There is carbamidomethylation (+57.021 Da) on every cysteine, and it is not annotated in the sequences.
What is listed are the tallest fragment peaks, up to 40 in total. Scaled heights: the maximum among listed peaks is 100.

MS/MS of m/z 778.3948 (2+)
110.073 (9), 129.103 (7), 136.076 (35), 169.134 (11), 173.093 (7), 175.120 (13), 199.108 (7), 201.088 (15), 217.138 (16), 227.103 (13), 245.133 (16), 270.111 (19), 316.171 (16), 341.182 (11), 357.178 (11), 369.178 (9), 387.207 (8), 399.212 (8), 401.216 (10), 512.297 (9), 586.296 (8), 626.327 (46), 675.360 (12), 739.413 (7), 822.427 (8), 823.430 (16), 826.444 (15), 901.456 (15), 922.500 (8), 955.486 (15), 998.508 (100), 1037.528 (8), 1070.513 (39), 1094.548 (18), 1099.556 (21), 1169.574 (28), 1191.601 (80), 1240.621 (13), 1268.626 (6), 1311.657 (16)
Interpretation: LMAAVDESIPQPER
Certainty: very strong, 99%
Monoisotopic mass: 1554.7712 Da | Precursor mass error: +2.5 ppm | Bond coverage: 10 of 13 | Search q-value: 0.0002 | Species: Streptomyces rimosus | Neutral mass: 1554.775 Da | Order not fixed by the main ion series: L1-M2, P10-Q11, P12-E13
What each peak is:
626.327 y5
1070.513 y9
1169.574 y10
1311.657 y12
245.133 b2
316.171 b3
217.138 a2
955.486 y8
826.444 y7
1240.621 y11
175.120 y1
357.178 int(AAVD)
401.216 y3
387.207 b4
739.413 y6

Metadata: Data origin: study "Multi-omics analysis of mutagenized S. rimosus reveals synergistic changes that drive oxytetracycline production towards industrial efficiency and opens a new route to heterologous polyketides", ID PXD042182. The material is from Streptomyces rimosus subsp. rimosus. Recorded for this sample: material: cells. The digestion used trypsin. Acquisition instrument: Q Exactive HF. Processing: isotope clusters collapsed and converted to charge 1; other peaks left as measured.